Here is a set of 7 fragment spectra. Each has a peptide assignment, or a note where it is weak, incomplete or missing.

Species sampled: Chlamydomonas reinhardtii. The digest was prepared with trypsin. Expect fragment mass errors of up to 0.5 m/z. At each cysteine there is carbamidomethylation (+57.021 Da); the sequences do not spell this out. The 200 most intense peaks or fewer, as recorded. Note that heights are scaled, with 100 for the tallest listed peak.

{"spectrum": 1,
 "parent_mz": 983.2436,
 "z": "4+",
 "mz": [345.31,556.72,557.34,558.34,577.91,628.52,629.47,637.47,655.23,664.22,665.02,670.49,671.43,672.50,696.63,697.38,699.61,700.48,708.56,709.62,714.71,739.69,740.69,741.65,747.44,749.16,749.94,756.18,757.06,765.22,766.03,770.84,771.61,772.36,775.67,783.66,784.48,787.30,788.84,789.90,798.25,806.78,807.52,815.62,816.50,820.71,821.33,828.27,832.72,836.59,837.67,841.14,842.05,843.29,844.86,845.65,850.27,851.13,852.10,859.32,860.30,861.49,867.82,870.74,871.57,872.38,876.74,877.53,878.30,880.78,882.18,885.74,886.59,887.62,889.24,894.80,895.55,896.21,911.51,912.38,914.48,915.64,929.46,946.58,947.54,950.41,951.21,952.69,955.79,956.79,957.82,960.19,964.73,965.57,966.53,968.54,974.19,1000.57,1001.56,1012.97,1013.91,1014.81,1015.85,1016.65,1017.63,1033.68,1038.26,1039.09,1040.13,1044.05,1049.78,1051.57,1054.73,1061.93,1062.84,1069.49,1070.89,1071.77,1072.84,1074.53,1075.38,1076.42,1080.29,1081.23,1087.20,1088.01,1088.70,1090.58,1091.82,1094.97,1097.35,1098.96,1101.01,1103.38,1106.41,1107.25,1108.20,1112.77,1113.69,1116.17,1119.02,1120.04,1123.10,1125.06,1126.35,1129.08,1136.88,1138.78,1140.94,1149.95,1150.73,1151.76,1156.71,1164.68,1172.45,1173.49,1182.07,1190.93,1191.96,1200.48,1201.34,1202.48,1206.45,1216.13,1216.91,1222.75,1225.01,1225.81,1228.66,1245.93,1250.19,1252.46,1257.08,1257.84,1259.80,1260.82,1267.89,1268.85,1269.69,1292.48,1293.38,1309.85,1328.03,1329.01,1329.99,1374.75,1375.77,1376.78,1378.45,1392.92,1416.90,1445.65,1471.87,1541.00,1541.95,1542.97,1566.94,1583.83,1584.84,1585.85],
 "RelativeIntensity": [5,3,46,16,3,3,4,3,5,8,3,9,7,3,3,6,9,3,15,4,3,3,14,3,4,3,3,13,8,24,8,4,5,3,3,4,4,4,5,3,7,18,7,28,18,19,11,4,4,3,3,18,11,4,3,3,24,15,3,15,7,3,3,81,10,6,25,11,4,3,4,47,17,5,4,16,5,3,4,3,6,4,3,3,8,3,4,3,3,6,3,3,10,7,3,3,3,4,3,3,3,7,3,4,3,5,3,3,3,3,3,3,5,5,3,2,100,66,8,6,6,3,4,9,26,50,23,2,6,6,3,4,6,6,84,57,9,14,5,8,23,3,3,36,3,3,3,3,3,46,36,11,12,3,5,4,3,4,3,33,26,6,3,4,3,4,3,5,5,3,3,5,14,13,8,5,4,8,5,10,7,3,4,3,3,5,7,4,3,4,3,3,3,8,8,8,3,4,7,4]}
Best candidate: HFQATGSSLATATAALTSAPAGSSSSSSPQQQQ(+0.98)LLPDVAR as its M+2 isotope
Confidence in the match: less likely
Close rivals: HFQATGSSLATATAALTSAPAGSSSSSSPQQQQLLPDVAR as its M+3 isotope - less likely; HFQATGSSLATATAALTSAPAGSSSSSSPQQQ(+0.98)QLLPDVAR as its M+2 isotope - less likely; HFQATGSSLATATAALTSAPAGSSSSSSPQQ(+0.98)QQLLPDVAR as its M+2 isotope - less likely
Interpreted peaks, assuming the first: 345.31: y3 | 557.34: y5 | 558.34: y5 isotope | 670.49: y6 | 708.56: b15 2+ | 815.62: b17 2+ | 859.32: b18 2+ | 929.46: b9 | 1000.57: b10 | 1001.56: b10 isotope | 1070.89: y21 2+ | 1106.41: y22 2+ | 1149.95: y23 2+ | 1200.48: y24 2+ | 1257.08: y25 2+ | 1292.48: y26 2+

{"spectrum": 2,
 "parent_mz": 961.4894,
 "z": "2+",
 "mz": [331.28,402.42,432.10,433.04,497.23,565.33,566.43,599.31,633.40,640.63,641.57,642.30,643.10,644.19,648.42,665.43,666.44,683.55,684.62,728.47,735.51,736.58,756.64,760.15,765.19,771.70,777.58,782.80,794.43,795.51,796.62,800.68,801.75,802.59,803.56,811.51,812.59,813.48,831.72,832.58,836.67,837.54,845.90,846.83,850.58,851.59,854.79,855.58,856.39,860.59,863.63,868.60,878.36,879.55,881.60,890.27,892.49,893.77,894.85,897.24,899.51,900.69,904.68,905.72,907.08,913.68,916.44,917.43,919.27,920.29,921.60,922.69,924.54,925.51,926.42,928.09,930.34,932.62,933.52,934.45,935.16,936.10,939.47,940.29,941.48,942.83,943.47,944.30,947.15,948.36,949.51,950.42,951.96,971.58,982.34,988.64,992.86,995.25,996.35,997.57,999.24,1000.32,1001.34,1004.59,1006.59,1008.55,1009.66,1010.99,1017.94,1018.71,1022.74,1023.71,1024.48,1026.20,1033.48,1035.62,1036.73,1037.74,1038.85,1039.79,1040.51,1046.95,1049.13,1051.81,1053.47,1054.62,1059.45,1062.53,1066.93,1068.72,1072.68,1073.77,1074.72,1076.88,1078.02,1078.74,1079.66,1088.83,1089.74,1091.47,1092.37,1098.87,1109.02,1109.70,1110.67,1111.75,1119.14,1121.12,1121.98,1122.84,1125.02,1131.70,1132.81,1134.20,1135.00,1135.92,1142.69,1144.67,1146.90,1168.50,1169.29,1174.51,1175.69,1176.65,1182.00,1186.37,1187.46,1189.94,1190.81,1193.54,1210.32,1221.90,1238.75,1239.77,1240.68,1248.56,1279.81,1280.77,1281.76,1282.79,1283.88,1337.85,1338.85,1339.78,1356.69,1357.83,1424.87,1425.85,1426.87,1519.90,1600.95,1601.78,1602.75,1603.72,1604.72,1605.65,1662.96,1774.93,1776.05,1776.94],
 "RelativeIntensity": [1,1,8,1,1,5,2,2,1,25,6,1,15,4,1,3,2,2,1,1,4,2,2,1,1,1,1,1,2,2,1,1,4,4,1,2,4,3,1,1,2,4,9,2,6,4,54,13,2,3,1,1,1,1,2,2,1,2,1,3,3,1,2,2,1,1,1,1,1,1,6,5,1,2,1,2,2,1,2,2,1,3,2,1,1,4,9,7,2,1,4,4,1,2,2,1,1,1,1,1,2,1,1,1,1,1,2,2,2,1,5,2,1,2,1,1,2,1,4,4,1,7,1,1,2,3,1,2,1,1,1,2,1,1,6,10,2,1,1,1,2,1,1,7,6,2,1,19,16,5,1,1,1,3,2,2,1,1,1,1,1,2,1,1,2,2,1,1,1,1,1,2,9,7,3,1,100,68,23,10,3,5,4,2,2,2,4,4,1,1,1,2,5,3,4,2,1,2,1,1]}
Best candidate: VNPWSVESTADGIYAAIK as its M+1 isotope
Confidence in the match: almost certain
Cleavages seen: 10 of 17
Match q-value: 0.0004
Order taken from the database: V1-N2, P3-W4, G12-I13, Y14-K18
Interpreted peaks: 565.33: y5 | 665.43: b6-H2O | 683.55: b6 | 684.62: b6 isotope | 735.51: y7 | 736.58: y7 isotope | 795.51: b7-NH3 | 796.62: b7-NH3 isotope | 812.59: b7 | 813.48: b7 isotope | 850.58: y8 | 854.79: y16 2+ | 899.51: b8 | 900.69: b8 isotope | 921.60: y9 | 1022.74: y10 | 1023.71: y10 isotope | 1053.47: b10-H2O | 1054.62: b10-NH3 | 1109.70: y11 | 1238.75: y12 | 1239.77: y12 isotope | 1337.85: y13 | 1424.87: y14 | 1425.85: y14 isotope

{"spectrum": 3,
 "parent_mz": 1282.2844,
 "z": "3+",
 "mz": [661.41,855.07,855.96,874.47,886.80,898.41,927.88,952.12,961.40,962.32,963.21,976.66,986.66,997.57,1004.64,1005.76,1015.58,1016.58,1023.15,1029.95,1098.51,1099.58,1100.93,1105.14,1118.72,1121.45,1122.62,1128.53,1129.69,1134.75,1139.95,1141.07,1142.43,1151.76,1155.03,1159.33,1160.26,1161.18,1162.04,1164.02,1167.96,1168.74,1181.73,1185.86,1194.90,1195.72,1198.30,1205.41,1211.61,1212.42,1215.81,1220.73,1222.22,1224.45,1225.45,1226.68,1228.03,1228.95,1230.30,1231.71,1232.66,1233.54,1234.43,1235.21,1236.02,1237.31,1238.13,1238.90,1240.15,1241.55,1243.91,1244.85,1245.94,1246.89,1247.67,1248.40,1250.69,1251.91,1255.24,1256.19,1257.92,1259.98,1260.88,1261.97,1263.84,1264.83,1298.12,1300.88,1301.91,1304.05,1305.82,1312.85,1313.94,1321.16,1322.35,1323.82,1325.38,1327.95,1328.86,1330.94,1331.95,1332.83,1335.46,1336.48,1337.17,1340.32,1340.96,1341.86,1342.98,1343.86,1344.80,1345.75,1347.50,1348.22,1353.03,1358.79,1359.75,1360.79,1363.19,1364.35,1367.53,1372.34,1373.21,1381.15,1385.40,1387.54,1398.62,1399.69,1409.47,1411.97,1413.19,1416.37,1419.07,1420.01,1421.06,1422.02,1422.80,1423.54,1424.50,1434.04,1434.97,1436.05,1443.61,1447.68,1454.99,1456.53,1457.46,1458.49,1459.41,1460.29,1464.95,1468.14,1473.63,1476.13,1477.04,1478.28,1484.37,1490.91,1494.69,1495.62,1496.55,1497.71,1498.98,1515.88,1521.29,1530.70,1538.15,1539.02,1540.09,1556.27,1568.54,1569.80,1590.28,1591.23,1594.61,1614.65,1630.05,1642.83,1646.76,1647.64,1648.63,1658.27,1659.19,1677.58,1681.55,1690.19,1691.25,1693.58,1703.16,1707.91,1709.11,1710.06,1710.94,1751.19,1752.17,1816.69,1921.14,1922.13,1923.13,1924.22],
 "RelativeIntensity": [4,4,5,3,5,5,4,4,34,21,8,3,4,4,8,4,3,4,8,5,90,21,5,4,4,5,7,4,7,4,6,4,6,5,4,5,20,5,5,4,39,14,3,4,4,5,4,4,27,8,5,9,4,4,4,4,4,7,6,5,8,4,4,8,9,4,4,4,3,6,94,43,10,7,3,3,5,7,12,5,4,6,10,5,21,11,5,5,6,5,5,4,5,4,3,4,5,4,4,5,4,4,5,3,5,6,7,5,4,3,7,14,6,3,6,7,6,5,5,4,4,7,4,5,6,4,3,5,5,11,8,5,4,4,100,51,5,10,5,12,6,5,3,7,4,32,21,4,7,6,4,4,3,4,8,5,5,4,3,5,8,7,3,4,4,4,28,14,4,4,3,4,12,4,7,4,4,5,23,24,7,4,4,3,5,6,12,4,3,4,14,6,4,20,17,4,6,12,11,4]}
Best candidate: VLMPTDLYAPGTVPPPHLSPFVGEADEDGYTPDFAK as its M+1 isotope
Confidence in the match: more likely than not
Interpreted peaks: 898.41: y8 | 1142.43: y10 | 1167.96: y33 3+ | 1211.61: y34 3+ | 1243.91: y23 2+ | 1358.79: b13 | 1359.75: b13 isotope | 1421.06: y27 2+ | 1456.53: y28 2+ | 1538.15: y29 2+ | 1751.19: y33 2+

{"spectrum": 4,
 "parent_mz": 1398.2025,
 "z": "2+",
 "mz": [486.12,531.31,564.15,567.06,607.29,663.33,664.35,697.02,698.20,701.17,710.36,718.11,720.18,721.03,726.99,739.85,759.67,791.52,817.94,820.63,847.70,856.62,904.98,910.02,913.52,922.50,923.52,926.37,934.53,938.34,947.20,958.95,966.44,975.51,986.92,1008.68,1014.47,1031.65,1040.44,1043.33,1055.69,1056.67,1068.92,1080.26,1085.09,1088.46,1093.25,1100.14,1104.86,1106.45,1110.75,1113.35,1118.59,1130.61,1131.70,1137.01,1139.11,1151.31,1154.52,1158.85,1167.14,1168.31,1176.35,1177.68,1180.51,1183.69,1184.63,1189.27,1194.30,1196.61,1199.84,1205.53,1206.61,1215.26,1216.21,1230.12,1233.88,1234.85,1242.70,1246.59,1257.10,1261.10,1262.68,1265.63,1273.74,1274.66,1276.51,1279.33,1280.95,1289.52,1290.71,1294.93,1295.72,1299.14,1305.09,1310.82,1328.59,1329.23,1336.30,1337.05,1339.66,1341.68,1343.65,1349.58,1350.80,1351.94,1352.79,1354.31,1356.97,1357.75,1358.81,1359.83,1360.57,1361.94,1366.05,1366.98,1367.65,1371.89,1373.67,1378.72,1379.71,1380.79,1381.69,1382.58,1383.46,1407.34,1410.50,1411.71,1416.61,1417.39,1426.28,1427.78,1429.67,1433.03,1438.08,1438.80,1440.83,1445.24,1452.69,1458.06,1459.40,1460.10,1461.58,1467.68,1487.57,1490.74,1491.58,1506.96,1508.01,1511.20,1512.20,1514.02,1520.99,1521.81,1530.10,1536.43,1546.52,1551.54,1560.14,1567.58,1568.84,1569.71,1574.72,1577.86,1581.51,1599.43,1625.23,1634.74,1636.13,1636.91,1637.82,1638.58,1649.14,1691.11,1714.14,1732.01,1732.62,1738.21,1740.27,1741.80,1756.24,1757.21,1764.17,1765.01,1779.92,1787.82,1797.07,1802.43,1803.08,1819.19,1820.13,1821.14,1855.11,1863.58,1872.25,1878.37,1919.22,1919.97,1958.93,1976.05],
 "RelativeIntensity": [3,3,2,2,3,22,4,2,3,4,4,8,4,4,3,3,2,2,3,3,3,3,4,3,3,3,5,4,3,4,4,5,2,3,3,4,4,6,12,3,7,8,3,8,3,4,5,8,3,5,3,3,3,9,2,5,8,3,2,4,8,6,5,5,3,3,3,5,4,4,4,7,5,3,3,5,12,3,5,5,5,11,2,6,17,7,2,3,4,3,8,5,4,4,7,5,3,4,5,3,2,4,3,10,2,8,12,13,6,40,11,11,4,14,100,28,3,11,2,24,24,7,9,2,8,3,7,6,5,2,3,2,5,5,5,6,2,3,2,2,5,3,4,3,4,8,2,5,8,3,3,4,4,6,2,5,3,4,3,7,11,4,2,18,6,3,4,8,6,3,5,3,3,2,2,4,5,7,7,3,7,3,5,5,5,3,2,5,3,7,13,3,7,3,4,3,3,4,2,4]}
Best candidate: SINM(+15.99)GTLSGVQLAQPQTNFKPYGGNR as its M+1 isotope
Confidence in the match: highly likely
Cleavages seen: 5 of 25
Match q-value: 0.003
Order taken from the database: I2-L12, A13-Q14, P15-F19, P21-R26
Interpreted peaks: 663.33: y6 | 664.35: y6 isotope | 791.52: y7 | 1354.31: y25 2+ | 1378.72: y12 | 1379.71: y12 isotope | 1577.86: y14

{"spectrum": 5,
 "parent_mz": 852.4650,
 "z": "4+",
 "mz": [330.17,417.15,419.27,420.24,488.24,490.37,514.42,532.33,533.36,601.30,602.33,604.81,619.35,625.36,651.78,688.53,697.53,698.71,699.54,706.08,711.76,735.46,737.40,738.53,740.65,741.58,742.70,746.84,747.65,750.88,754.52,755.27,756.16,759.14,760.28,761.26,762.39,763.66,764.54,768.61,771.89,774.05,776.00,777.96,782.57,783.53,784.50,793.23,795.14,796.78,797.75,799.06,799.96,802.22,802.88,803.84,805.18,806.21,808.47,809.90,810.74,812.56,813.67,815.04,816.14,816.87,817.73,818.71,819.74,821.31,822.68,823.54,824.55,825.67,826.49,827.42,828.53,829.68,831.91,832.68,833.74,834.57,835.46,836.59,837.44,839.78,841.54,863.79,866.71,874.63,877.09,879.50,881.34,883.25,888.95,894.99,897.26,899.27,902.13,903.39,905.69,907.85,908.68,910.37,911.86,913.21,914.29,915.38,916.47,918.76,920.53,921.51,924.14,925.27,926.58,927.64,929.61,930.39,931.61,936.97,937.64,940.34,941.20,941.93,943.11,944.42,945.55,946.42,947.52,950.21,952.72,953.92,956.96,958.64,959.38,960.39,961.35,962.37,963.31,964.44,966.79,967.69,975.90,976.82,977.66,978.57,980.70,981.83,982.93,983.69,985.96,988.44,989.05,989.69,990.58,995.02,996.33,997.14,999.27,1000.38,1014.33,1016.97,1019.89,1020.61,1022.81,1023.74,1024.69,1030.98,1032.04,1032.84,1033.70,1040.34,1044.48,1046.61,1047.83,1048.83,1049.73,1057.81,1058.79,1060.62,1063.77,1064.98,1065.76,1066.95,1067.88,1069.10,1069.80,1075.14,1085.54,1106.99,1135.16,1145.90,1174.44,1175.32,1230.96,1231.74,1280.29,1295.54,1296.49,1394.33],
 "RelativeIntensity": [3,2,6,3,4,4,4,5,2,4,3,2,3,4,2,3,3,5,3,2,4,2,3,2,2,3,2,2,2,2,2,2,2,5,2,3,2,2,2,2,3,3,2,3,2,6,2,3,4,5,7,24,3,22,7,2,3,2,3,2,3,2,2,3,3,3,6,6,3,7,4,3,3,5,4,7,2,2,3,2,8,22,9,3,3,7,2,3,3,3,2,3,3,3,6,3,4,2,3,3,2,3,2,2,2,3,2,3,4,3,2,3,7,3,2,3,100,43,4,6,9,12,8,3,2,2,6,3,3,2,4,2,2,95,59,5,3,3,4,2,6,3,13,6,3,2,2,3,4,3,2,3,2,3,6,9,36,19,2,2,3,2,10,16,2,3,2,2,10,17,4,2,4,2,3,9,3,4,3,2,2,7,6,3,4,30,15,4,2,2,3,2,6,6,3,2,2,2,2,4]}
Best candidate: VTFALSPVELGNILAGDAVASDKGLVLWHDPAK as its M+3 isotope
Confidence in the match: more likely than not
Interpreted peaks: 419.27: b4 | 532.33: b5 | 533.36: b5 isotope | 619.35: b6 | 929.61: y27 3+ | 940.34: y18 2+ | 958.64: y28 3+ | 975.90: y19 2+ | 996.33: y29 3+ | 1019.89: y30 3+ | 1032.04: y20 2+

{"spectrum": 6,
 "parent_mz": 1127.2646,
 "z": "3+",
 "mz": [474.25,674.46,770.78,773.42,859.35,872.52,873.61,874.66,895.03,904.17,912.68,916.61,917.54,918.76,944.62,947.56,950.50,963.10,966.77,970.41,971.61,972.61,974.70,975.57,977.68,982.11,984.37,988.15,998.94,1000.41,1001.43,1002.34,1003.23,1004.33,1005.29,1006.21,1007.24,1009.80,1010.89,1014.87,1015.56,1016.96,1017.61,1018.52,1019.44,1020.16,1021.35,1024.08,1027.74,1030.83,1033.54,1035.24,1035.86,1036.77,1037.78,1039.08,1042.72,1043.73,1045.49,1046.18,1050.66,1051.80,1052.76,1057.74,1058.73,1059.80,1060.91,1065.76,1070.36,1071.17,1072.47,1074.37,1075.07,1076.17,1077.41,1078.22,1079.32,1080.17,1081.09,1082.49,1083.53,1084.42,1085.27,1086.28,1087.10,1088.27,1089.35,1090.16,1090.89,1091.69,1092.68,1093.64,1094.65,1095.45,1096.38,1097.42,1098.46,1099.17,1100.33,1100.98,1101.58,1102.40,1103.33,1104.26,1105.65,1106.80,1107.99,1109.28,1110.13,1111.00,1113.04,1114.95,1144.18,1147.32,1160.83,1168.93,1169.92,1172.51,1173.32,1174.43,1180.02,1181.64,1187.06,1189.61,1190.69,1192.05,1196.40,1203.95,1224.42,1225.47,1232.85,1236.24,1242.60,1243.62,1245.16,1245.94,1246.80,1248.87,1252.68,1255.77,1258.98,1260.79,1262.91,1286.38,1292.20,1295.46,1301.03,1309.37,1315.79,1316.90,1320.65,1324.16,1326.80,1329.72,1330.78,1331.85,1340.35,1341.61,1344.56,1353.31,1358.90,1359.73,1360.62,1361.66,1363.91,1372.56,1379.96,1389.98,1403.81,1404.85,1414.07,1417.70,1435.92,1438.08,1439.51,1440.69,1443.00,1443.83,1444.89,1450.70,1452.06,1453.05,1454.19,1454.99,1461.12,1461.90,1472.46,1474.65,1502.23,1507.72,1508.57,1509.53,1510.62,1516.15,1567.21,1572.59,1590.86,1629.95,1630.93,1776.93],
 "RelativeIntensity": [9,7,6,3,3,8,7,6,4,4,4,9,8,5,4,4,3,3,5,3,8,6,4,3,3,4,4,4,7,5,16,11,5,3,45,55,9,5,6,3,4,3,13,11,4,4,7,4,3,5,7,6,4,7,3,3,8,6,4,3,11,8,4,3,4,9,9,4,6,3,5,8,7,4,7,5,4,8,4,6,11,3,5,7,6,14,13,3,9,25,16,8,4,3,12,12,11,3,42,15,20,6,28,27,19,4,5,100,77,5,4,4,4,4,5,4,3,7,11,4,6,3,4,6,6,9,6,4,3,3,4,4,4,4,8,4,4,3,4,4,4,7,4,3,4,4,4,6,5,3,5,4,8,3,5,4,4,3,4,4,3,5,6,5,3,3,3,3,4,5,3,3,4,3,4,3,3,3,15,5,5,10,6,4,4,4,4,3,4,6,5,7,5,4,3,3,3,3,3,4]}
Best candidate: IVFVGEGAVVACIAELFATAVATATNQTVLDAR as its M+2 isotope
Confidence in the match: highly likely
Cleavages seen: 11 of 32
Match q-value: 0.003
Order taken from the database: I1-A8, C12-I13, A14-A20, T23-A24, N26-V29, L30-R33
Interpreted peaks: 474.25: y4 | 773.42: b8 | 872.52: b9 | 916.61: y8 | 971.61: b10 | 972.61: b10 isotope | 1017.61: y9 | 1018.52: y9 isotope | 1042.72: b11 | 1043.73: b11 isotope | 1050.66: b21-H2O 2+ | 1059.80: b21 2+ | 1189.61: y11 | 1315.79: b13 | 1316.90: b13 isotope | 1359.73: y13 | 1453.05: b29 2+

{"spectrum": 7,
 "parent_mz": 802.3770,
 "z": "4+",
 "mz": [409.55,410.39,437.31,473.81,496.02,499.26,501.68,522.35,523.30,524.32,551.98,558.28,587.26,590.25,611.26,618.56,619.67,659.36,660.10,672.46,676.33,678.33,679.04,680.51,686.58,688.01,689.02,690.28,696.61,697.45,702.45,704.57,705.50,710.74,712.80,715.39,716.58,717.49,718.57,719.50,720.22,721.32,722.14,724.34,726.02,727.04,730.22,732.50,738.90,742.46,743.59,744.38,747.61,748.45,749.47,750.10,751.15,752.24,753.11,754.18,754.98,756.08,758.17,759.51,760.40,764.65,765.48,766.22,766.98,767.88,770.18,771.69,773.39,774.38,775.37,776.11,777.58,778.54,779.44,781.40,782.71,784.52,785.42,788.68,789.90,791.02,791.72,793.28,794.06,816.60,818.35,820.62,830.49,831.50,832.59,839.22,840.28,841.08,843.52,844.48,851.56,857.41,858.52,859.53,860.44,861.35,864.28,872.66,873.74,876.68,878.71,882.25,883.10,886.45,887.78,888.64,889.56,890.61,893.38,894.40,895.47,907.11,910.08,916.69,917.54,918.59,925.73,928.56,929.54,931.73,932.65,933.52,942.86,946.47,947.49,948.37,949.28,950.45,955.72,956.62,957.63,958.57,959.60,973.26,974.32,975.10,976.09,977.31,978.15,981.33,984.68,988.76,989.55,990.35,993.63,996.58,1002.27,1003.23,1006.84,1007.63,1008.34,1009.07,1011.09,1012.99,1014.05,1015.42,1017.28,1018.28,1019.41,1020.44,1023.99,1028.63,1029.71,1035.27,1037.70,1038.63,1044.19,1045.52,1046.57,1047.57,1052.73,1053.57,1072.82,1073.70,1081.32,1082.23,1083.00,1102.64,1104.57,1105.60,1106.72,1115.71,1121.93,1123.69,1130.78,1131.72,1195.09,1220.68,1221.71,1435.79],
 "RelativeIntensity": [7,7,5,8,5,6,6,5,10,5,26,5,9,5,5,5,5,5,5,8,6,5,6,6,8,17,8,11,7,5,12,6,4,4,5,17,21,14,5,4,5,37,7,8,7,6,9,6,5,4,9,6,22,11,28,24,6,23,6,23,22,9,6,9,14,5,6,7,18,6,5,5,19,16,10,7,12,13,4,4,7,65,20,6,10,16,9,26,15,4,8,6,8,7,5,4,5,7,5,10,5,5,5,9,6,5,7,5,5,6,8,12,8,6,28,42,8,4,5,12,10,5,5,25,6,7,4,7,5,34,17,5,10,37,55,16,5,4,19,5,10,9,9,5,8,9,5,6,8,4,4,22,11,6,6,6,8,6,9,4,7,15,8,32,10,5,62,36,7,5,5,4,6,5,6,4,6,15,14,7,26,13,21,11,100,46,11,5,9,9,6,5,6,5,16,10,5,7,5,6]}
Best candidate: VAGDADM(+15.99)AAQVGAGNSGYFDLVDHDKLPAER as its M+1 isotope
Confidence in the match: highly likely
Cleavages seen: 9 of 30
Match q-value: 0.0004
Order taken from the database: V1-M7, N15-S16, G17-D20, L21-R31
Interpreted peaks: 676.33: b7 | 716.58: b16 2+ | 721.32: y20 3+ | 818.35: b9 | 931.73: y16 2+ or y26 3+ | 946.47: b10 | 947.49: y8-H2O | 948.37: y8-H2O isotope | 957.63: b20 2+ | 988.76: y17 2+ | 1017.28: y18 2+ | 1045.52: b11 | 1052.73: y19 2+ | 1081.32: y20 2+ | 1130.78: y21 2+